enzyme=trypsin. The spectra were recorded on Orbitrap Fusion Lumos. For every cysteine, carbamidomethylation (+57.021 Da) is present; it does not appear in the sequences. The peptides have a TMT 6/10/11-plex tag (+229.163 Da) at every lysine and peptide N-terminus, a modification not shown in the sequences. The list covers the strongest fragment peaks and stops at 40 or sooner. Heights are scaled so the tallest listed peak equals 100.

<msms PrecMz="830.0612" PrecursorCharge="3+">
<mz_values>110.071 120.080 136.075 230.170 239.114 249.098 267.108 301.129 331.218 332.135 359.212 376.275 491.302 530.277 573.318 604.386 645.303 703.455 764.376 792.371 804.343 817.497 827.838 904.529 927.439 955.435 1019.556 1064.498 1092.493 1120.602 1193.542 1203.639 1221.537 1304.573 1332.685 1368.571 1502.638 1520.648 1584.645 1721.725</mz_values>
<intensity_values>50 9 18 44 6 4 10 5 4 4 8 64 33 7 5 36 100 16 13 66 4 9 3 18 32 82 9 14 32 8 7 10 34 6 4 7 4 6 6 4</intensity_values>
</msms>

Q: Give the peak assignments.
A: 376.275 [y1], 491.302 [y2], 604.386 [y3], 703.455 [y4], 817.497 [y5], 904.529 [y6], 1019.556 [y7], 1120.602 [y8], 359.212 [b1], 530.277 [b3], 645.303 [b4], 792.371 [b5], 955.435 [b6], 1092.493 [b7], 1221.537 [b8], 1368.571 [b9], 1584.645 [b11], 1203.639 [y9-64], 1332.685 [y10-64], 1304.573 [b9-64], 1520.648 [b11-64], 1721.725 [b13-64], 331.218 [a1], 764.376 [a5], 927.439 [a6], 1064.498 [a7], 1193.542 [a8], 239.114 [int(HE-28)], 249.098 [int(HE-18)], 267.108 [int(HE)], 301.129 [int(YH)], 110.071 [imm H], 120.080 [imm F], 136.075 [imm Y], 230.170 [whole tag]

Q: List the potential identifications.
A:
- EGNDFYHEM[Oxidation]TDSNVIDK	very strong, 99%

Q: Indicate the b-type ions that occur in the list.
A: b1, b3, b4, b5, b6, b7, b8, b9 and b11.